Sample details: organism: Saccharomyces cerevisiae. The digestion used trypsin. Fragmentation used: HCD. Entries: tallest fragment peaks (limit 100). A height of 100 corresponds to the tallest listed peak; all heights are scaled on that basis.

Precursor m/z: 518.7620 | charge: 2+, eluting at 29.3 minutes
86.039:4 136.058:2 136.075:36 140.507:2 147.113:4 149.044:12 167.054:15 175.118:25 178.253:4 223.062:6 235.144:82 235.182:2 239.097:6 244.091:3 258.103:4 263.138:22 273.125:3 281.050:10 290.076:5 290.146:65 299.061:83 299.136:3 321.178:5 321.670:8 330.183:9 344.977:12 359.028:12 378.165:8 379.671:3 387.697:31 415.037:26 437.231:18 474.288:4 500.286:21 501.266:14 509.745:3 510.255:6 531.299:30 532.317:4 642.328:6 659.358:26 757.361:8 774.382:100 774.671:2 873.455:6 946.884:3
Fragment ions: 175.118 (y(1) +R) | 531.299 (y(5)) | 659.358 (y(6) +Q) | 330.183 (y(6)^2) | 774.382 (y(7) +D) | 387.697 (y(7)^2) | 873.455 (y(8) +V) | 437.231 (y(8)^2) | 263.138 (b(2) +YV) | 378.165 (b(3) +D) | 642.328 (y(6)-17) | 321.670 (y(6)-17^2) | 757.361 (y(7)-17) | 235.144 (a(2)) | 510.255 (parent-17^2) | 244.091 (int. DQ) | 136.075 (imm Y)
Proposed peptide: YVDQGGNKR, probability 99%
Mods: none
Monoisotopic mass: 1035.5098 Da
Precursor mass error: -0.3 ppm
Bond coverage: 5 of 8
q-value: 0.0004
Order not shown by the fragments: G5-K8